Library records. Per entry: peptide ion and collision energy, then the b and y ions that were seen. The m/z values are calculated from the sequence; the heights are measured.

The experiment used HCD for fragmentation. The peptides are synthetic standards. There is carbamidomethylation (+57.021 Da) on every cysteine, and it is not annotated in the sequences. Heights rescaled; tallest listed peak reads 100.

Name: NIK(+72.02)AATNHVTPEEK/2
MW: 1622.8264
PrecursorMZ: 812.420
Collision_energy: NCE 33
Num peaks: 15
147.1128 22 y1
228.1343 17 b2
276.1554 28 y2
428.2504 55 b3
502.2508 100 y4
603.2985 59 y5
698.8570 53 y12++
839.4258 15 y7
922.4741 18 b8
953.4687 14 y8
1054.5164 23 y9
1122.5902 20 b10
1125.5535 45 y10
1196.5906 59 y11
1396.7067 55 y12

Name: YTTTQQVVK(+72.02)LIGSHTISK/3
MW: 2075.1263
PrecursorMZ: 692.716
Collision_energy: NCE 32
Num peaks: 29
147.1128 100 y1
234.1448 39 y2
265.1183 56 b2
347.2289 11 y3
421.7402 17 y8++
448.2766 16 y4
478.2822 10 y9++
561.2955 8 b9++
578.3402 21 y10++
585.3355 10 y5
672.3675 4 y6
677.4086 21 y12++
723.3308 9 b6
729.3890 54 y7
741.4379 18 y13++
805.4672 50 y14++
822.3992 12 b7
842.4730 59 y8
855.9911 4 y15++
865.4596 15 b15++
906.5149 6 y16++
921.4677 12 b8
955.5571 31 y9
957.0388 6 y17++
1155.6732 18 y10
1234.6677 18 b10
1254.7416 19 y11
1353.8101 12 y12
1481.8687 18 y13

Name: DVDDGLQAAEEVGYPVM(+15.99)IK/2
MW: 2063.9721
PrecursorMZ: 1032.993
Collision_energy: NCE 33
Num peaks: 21
147.1128 9 y1
215.1026 11 b2
260.1969 11 y2
330.1296 11 b3
407.2323 26 y3
445.1565 2 b4
502.1780 19 b5
506.3007 3 y4
603.3535 100 y5
615.2620 14 b6
743.3206 5 b7
766.4167 11 y6
814.3577 12 b8
823.4382 39 y7
885.3948 4 b9
922.5067 16 y8
1051.5492 13 y9
1180.5918 16 y10
1251.6289 24 y11
1322.6660 26 y12
1450.7246 10 y13

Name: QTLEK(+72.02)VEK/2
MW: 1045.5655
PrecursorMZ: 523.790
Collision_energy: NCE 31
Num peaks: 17
147.1128 100 y1
230.1135 23 b2
276.1554 78 y2
288.1736 1 y4++
336.6818 1 b5++
375.2238 42 y3
386.2160 1 b6++
409.2369 12 y6++
459.7608 3 y7++
472.2402 6 b4
575.3399 75 y4
672.3563 1 b5
704.3825 82 y5
771.4247 1 b6
817.4666 58 y6
900.4673 5 b7
918.5142 13 y7

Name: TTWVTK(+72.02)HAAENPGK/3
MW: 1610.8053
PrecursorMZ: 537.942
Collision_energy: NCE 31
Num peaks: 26
147.1128 52 y1
203.1026 65 b2
204.1343 16 y2
301.1870 100 y3
308.1585 1 y6++
343.6770 2 y7++
389.1819 4 b3
395.2107 1 b6++
412.2065 24 y8++
415.2299 31 y4
463.7402 3 b7++
512.2645 24 y9++
544.2725 9 y5
562.7884 62 y10++
589.2980 2 b5
612.3226 96 y11++
615.3097 19 y6
686.3468 49 y7
705.3622 90 y12++
755.8860 15 y13++
789.4141 3 b6
823.4057 57 y8
997.5101 2 b8
1023.5218 6 y9
1124.5695 19 y10
1223.6378 2 y11

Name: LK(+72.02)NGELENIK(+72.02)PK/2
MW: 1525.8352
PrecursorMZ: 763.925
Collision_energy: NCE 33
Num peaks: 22
147.1128 10 y1
244.1656 64 y2
314.2074 73 b2
428.2504 26 b3
444.2816 64 y3
485.2718 3 b4
550.3033 1 y9++
557.3657 8 y4
614.3144 4 b5
671.4086 19 y5
690.8721 1 b11++
707.3828 2 y11++
727.3985 3 b6
800.4512 23 y6
856.4411 5 b7
913.5353 30 y7
970.4840 16 b8
1042.5779 10 y8
1083.5681 5 b9
1099.5994 40 y9
1213.6423 100 y10
1413.7584 3 y11

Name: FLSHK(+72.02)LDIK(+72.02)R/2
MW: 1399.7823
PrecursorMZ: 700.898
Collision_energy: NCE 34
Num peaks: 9
175.1190 68 y1
261.1598 23 b2
348.1918 16 b3
457.2425 12 b7++
485.2507 12 b4
685.3668 46 b5
798.4509 15 b6
913.4778 50 b7
1026.5619 100 b8

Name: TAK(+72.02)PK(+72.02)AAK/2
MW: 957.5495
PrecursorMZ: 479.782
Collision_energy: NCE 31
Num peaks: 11
147.1128 69 y1
173.0921 28 b2
218.1499 20 y2
289.1870 10 y3
373.2082 28 b3
489.3031 6 y4
586.3559 100 y5
741.4141 5 b6
786.4720 49 y6
812.4512 8 b7
857.5091 2 y7